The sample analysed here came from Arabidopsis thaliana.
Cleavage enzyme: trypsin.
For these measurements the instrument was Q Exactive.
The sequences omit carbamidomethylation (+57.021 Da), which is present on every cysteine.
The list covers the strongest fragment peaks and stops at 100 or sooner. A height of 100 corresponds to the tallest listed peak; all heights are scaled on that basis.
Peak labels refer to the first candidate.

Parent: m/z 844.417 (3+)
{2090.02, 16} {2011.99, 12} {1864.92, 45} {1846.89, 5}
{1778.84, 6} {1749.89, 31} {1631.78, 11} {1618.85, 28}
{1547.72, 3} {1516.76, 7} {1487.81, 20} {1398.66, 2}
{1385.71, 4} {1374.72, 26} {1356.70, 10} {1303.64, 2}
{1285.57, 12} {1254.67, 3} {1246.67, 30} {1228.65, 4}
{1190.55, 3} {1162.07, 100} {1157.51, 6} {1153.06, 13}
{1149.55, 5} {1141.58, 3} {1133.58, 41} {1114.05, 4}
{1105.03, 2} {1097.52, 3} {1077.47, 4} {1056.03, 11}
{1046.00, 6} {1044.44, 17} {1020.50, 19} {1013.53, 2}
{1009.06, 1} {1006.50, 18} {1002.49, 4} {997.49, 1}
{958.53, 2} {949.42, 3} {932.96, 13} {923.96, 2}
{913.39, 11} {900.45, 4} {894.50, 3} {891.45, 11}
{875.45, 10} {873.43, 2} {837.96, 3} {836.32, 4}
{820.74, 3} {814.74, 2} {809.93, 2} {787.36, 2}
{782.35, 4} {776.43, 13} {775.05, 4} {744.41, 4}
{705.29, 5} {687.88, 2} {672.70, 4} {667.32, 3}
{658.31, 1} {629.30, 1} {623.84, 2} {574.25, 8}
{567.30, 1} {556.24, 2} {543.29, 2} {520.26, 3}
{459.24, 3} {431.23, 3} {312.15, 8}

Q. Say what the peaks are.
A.
  776.43 y7
  891.45 y8
  1020.50 y9
  1133.58 y10
  567.30 y10 2+
  1246.67 y11
  623.84 y11 2+
  1374.72 y12
  687.88 y12 2+
  1487.81 y13
  744.41 y13 2+
  1618.85 y14
  809.93 y14 2+
  1749.89 y15
  875.45 y15 2+
  1864.92 y16
  932.96 y16 2+
  2011.99 y17
  1006.50 y17 2+
  1056.03 y18 2+
  1162.07 y20 2+
  775.05 y20 3+
  820.74 y21 3+
  667.32 b6
  782.35 b7
  913.39 b8
  1044.44 b9
  1157.51 b10
  1285.57 b11
  1398.66 b12
  1149.55 b20 2+
  1002.49 y9-H2O
  1228.65 y11-H2O
  1356.70 y12-H2O
  1846.89 y16-H2O
  923.96 y16-H2O 2+
  997.49 y17-H2O 2+
  1105.03 y19-NH3 2+
  1153.06 y20-H2O 2+
  574.25 internal-PDVFN[+0.9840]
  705.29 internal-PDVFN[+0.9840]M

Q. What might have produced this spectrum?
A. AHPDVFN[+0.9840]MMLQILEDGRLTDSK
Posterior probability: 0.99